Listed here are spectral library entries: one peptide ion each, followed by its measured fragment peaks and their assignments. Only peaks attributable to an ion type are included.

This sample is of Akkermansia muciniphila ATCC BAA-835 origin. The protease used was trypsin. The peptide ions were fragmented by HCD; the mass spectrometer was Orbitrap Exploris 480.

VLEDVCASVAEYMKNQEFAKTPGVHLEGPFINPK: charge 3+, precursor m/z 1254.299
129.102	32	y1-H2O
185.165	64	a2
213.160	63	b2
244.165	66	y2
358.161	17	internal LED
358.209	43	y3
457.230	73	b4
528.302	30	a5
556.298	33	b5
659.306	18	b6
702.887	64	y13^2+
730.349	25	b7
753.411	28	y14^2+
772.438	51	y7
799.366	20	b8-H2O
898.435	23	b9-H2O
901.477	22	y8
926.507	16	y17^2+
1014.562	21	y9
1112.079	22	y20^2+
1151.616	35	y10
1170.564	18	b21-NH3^2+
1176.133	22	y21^2+
1179.065	49	b21^2+
1183.578	39	y32^3+
1241.645	26	y22^2+
1248.280	20	precursor-H2O^3+
1248.627	88	precursor-NH3^3+
1323.191	36	y23^2+
1387.713	28	y24^2+
1404.768	100	y13
1423.229	82	y25^2+
1472.755	36	y26^2+
1505.815	29	y14
1516.274	58	y27^2+
1551.784	19	y28^2+
1594.798	19	y29-NH3^2+
1603.295	61	y29^2+
1774.865	17	y32^2+
Confidence: 99%

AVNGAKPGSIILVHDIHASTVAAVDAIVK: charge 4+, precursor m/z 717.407
110.071	26	immonium H
129.102	59	y1-H2O
143.118	74	a2
147.113	15	y1
171.113	33	b2
246.181	20	y2
413.215	10	b5
430.302	16	y4
545.329	18	y5
574.993	28	b17^3+
598.669	20	b18^3+
627.682	23	b19^3+
641.361	12	y13^2+
644.397	28	y6
694.386	11	b21^3+
715.436	52	y7
736.914	22	b15^2+
755.410	10	y15^2+
782.416	19	b9
786.472	100	y8
793.455	27	b16^2+
813.119	14	b25^3+
813.448	25	b25^3+ isotope
823.947	32	y16^2+
873.482	25	y17^2+
885.541	26	y9
895.499	47	b10
899.509	37	y27^3+
930.026	29	y18^2+
932.510	15	b19-NH3^2+
983.033	11	b20-NH3^2+
986.580	27	y10
1008.586	25	b11
1073.622	26	y11
1144.655	15	y12
1163.667	20	y23^2+
1281.713	10	y13
Confidence: 99%

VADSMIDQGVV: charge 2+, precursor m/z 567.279
101.071	12	immonium Q
104.053	6	immonium M
118.086	100	y1
129.102	42	internal GV-CO
143.118	30	a2
157.097	15	internal GV
171.113	35	b2
186.088	6	internal QG
217.155	15	y2
219.079	10	internal SM
244.093	36	internal DQ
285.157	9	internal QGV
286.139	16	b3
301.114	39	internal DQG
316.097	9	internal DSM-H2O
332.165	8	internal SMI
334.106	11	internal DSM
355.161	16	b4-H2O
357.176	8	internal IDQ
373.171	10	b4
400.182	29	internal DQGV
405.142	16	internal ADSM
414.198	9	internal IDQG
447.189	13	internal DSMI
476.218	6	a5
486.197	16	b5-H2O
504.212	49	b5
599.288	10	b6-H2O
617.295	32	b6
714.311	7	b7-H2O
732.323	22	b7
860.382	7	b8
899.392	24	b9-H2O
917.404	73	b9
Confidence: 99%

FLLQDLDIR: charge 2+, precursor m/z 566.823
101.071	3	immonium Q
120.081	54	immonium F
175.119	13	y1
199.181	5	internal LL-CO
227.175	3	internal LL
233.165	76	a2
242.150	7	internal LQ
244.093	2	internal QD
261.159	43	b2
271.177	2	y2-NH3
288.203	57	y2
357.178	4	internal LQD
371.197	2	y6-H2O^2+
374.243	4	b3
380.203	2	y6^2+
403.229	5	y3
428.228	2	y7-NH3^2+
436.746	4	y7^2+
472.203	2	internal QDLD
516.314	17	y4
558.304	2	precursor-NH3^2+
631.340	43	y5
741.388	5	y6-H2O
742.372	15	y6-NH3
759.399	61	y6
855.455	2	y7-NH3
872.484	100	y7
985.570	12	y8
Confidence: 99%

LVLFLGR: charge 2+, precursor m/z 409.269
120.081	2	immonium F
158.092	1	y1-NH3
175.119	4	y1
185.165	48	a2
213.160	21	b2
215.114	2	y2-NH3
232.140	4	y2
233.165	5	internal LF-CO
261.159	5	internal LF
303.191	1	y5^2+
326.243	1	b3
328.198	3	y3-NH3
345.225	13	y3
374.242	1	internal LFL
475.264	1	y4-NH3
492.292	31	y4
588.353	2	y5-NH3
605.376	100	y5
704.445	13	y6
Confidence: 99%